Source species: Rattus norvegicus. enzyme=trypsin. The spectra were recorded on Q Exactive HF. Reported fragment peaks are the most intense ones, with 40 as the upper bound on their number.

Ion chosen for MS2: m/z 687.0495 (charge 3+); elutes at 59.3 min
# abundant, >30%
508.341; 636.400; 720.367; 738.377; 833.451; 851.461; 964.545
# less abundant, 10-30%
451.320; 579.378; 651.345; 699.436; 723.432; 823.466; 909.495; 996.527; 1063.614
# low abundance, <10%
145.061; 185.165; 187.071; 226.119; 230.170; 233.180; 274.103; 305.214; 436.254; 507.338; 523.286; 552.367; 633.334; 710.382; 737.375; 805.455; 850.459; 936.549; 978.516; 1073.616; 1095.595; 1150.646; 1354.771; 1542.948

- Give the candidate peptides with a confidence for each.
  [TMTpro]-MSQSIIVSGESGAGK[TMTpro] [99%]

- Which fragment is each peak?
  145.06  int(SG)
187.07  int(GE)
274.10  int(SGE)
305.21  cleaved tag
436.25  b1
451.32  y1
508.34  y2
523.29  b2
579.38  y3
633.33  b3-H2O
636.40  y4
651.35  b3
710.38  a4
720.37  b4-H2O
723.43  y5
738.38  b4
823.47  a5
833.45  b5-H2O
851.46  b5
909.50  y7
936.55  a6
964.55  b6
978.52  y8-H2O
996.53  y8
1063.61  b7
1095.60  y9
1150.65  b8